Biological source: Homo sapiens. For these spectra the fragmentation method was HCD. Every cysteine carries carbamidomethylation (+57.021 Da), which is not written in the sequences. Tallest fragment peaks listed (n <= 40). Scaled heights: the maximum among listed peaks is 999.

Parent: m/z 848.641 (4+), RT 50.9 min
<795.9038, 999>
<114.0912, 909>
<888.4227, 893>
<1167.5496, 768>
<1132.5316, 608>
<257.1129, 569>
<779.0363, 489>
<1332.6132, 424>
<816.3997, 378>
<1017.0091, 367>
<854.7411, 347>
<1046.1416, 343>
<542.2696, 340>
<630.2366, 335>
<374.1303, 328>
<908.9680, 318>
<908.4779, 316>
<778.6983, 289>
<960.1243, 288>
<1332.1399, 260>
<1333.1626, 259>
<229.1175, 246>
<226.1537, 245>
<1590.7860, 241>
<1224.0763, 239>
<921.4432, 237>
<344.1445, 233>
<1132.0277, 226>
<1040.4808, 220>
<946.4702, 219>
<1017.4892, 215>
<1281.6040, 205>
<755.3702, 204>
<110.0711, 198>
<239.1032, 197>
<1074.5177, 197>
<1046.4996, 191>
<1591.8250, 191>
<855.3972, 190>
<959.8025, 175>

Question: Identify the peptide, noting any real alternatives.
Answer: [+42.0106]-VDSGNDVTDIADDGCPKPPEIAHGYVEHSVR
Estimated probability: 99%
Could also be: -

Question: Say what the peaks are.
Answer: 946.4702 is y(8), 542.2696 is y(9)^2+, 1590.7860 is y(14), 795.9038 is y(14)^2+, 908.4779 is y(16)^2+, 1017.0091 is y(18)^2+, 1074.5177 is y(19)^2+, 1132.0277 is y(20)^2+, 1167.5496 is y(21)^2+, 778.6983 is y(21)^3+, 816.3997 is y(22)^3+, 1281.6040 is y(23)^2+, 854.7411 is y(23)^3+, 1332.1399 is y(24)^2+, 888.4227 is y(24)^3+, 921.4432 is y(25)^3+, 257.1129 is b(2), 344.1445 is b(3), 630.2366 is b(6), 239.1032 is b(2)-H2O, 114.0912 is a(1), 229.1175 is a(2), 226.1537 is PK internal, 374.1303 is DSGN internal, 110.0711 is imm H, 779.0363 is y(21)^3+ iso1

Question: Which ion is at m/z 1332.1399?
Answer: The ion y(24)^2+ accounts for m/z 1332.1399: the last 24 residues (TDIADDGCPKPPEIAHGYVEHSVR), charge 2+.

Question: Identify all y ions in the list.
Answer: y8, y9, y14, y16, y18, y19, y20, y21, y22, y23, y24 and y25.